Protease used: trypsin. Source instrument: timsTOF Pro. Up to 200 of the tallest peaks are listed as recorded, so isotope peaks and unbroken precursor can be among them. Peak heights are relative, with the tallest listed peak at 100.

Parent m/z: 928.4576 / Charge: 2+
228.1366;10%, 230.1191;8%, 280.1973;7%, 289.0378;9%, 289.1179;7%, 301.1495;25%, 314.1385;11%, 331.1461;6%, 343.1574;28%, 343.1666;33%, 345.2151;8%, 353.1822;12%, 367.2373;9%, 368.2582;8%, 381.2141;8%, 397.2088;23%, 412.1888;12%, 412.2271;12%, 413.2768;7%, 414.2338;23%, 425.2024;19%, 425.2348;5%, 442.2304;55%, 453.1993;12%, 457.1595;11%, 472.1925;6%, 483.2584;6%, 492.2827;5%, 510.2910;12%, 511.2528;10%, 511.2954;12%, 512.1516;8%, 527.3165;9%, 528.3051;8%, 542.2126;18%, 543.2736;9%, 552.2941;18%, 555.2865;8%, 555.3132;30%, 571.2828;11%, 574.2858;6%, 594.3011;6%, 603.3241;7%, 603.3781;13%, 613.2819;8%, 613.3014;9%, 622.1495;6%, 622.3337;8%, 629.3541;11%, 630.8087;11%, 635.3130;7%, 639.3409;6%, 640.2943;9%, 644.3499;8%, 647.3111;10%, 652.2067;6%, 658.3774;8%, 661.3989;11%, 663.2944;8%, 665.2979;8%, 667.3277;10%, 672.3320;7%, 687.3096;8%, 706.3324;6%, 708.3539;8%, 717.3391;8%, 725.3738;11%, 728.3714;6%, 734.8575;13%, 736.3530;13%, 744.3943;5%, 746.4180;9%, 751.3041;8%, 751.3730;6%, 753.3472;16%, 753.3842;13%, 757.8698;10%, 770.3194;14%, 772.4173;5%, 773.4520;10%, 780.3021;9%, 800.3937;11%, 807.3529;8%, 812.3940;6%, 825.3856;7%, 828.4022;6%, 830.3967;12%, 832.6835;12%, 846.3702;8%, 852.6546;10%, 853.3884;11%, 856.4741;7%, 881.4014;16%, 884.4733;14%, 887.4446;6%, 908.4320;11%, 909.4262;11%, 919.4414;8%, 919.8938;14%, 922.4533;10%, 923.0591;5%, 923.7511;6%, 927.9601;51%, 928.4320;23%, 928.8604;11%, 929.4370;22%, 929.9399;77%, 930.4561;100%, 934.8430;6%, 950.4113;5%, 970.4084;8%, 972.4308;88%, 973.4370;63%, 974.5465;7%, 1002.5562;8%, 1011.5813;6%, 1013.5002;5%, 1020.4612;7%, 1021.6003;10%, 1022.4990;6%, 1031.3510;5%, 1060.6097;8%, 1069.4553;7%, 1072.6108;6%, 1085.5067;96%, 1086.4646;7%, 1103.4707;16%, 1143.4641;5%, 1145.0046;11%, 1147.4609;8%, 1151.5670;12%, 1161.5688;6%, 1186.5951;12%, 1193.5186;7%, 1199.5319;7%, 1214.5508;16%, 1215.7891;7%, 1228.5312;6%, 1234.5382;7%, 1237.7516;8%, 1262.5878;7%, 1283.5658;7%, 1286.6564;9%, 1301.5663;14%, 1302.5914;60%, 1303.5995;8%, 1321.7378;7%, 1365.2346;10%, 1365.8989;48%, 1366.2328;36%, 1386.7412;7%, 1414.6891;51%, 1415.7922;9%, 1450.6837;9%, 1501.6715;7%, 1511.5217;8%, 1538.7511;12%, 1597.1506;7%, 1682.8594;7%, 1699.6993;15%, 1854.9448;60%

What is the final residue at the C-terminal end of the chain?
Arginine (R)

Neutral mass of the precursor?
Result 1854.901 Da; calc: (m/z − 1.00728) × 2.

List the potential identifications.
LNDVLSEIGM(ox)TDMFVR
Estimated probability: 90%

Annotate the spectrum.
mz,ion
1085.5067,y9
972.4308,y8
973.4370,y8 isotope
442.2304,b4
1414.6891,y12
555.3132,b5
343.1574,b3
414.2338,a4
425.2024,b4-NH3
552.2941,y4
1214.5508,y10
1301.5663,y11
884.4733,b8
753.3842,b7-H2O
908.4320,y8-CH4SO
228.1366,b2
667.3277,y5
527.3165,a5
919.4414,p-H2O²⁺
856.4741,a8
1283.5658,y11-H2O

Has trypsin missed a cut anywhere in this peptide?
None present.

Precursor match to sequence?
The m/z calculates to 928.4501, so the error is +8.1 ppm.